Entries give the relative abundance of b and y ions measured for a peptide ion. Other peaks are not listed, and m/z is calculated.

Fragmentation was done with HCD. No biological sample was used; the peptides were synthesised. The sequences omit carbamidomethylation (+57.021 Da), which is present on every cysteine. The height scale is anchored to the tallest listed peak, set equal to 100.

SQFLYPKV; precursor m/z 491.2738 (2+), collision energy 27
(118.086, 2) = y1
(216.098, 79) = b2
(246.181, 9) = y2
(343.234, 71) = y3
(363.166, 21) = b3
(383.729, 2) = y6²⁺
(432.734, 1) = b7²⁺
(447.758, 1) = y7²⁺
(476.250, 6) = b4
(506.297, 35) = y4
(619.381, 23) = y5
(639.314, 3) = b5
(736.366, 1) = b6
(766.450, 100) = y6
(894.508, 1) = y7

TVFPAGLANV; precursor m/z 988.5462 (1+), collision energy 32
(201.123, 22) = b2
(232.129, 10) = y2
(303.166, 9) = y3
(348.192, 13) = b3
(416.250, 4) = y4
(445.245, 6) = b4
(473.272, 7) = y5
(516.282, 3) = b5
(544.309, 3) = y6
(573.303, 10) = b6
(641.362, 100) = y7
(686.387, 11) = b7
(757.424, 6) = b8
(788.430, 35) = y8
(871.467, 2) = b9

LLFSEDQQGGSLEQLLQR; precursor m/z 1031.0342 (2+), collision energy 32
(175.119, 29) = y1
(227.175, 61) = b2
(303.178, 38) = y2
(374.244, 13) = b3
(416.262, 44) = y3
(461.276, 6) = b4
(529.346, 28) = y4
(590.318, 4) = b5
(614.836, 1) = y11²⁺
(657.404, 35) = y5
(678.865, 1) = y12²⁺
(705.345, 7) = b6
(786.447, 30) = y6
(833.404, 5) = b7
(899.531, 17) = y7
(917.950, 1) = y16²⁺
(961.463, 3) = b8
(986.563, 16) = y8
(1018.484, 1) = b9
(1043.584, 26) = y9
(1075.505, 1) = b10
(1100.606, 100) = y10
(1162.537, 1) = b11
(1228.664, 39) = y11
(1356.723, 18) = y12
(1404.664, 1) = b13
(1471.750, 21) = y13
(1532.723, 1) = b14
(1600.792, 7) = y14
(1687.825, 10) = y15
(1834.893, 4) = y16

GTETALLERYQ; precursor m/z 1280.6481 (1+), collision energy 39
(147.076, 41) = y1
(159.076, 31) = b2
(288.119, 42) = b3
(310.140, 75) = y2
(389.167, 59) = b4
(460.204, 99) = b5
(466.241, 100) = y3
(573.288, 48) = b6
(595.283, 27) = y4
(686.372, 11) = b7
(708.367, 19) = y5
(821.452, 19) = y6
(892.489, 22) = y7
(971.516, 66) = b9
(993.536, 51) = y8
(1122.579, 12) = y9
(1134.579, 14) = b10

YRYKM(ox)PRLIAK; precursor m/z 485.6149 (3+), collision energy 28
(147.113, 54) = y1
(218.150, 10) = y2
(320.172, 4) = b2
(506.263, 4) = b7²⁺
(562.805, 6) = b8²⁺
(568.336, 4) = y9²⁺
(611.330, 10) = b4
(619.347, 42) = b9²⁺
(654.866, 100) = b10²⁺
(697.472, 6) = y6

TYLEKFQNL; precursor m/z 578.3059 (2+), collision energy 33
(132.102, 10) = y1
(246.145, 17) = y2
(265.118, 100) = b2
(374.203, 11) = y3
(378.202, 13) = b3
(507.245, 8) = b4
(521.272, 13) = y4
(649.367, 37) = y5
(778.409, 46) = y6
(782.408, 11) = b6
(891.493, 92) = y7
(910.467, 6) = b7
(1024.510, 4) = b8
(1054.557, 4) = y8